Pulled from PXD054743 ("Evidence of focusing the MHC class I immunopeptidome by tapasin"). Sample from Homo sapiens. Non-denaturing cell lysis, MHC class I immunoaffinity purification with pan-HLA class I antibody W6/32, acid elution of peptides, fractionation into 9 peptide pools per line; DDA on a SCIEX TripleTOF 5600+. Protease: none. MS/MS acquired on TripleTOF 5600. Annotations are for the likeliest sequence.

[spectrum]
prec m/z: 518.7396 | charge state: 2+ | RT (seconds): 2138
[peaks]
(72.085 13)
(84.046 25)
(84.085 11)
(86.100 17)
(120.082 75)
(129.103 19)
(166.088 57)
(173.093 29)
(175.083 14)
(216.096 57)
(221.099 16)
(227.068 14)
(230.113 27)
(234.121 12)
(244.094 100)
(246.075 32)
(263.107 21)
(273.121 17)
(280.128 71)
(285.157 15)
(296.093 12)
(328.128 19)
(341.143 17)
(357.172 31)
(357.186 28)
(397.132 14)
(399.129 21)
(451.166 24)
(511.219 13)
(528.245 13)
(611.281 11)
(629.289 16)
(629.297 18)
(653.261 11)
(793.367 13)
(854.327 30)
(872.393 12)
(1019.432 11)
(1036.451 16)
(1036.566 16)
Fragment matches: 84.046 [imm E-H2O]; 120.082 [imm F]; 166.088 [y1]; 216.096 [a2]; 227.068 [b2-NH3]; 230.113 [int(TQ)]; 244.094 [b2]; 263.107 [y2-NH3]; 273.121 [int(GNT)]; 280.128 [y2]; 285.157 [int(LGN)]; 357.172 [b3]; 511.219 [b5-NH3]; 528.245 [b5]; 611.281 [b6-H2O]; 629.289 [b6]
Shortlist:
1) NELGNTQNF [99%]
Mods: none
Elemental formula: C43H65N13O17
Share of listed intensity explained: 57%
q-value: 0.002
Protein: Pre-rRNA-processing protein TSR1 homolog (TSR1, Q2NL82)
Protein positions: 114-122
Measured neutral mass: 1035.465 Da
Residues whose order the peaks leave open: N1-E2, G4-N5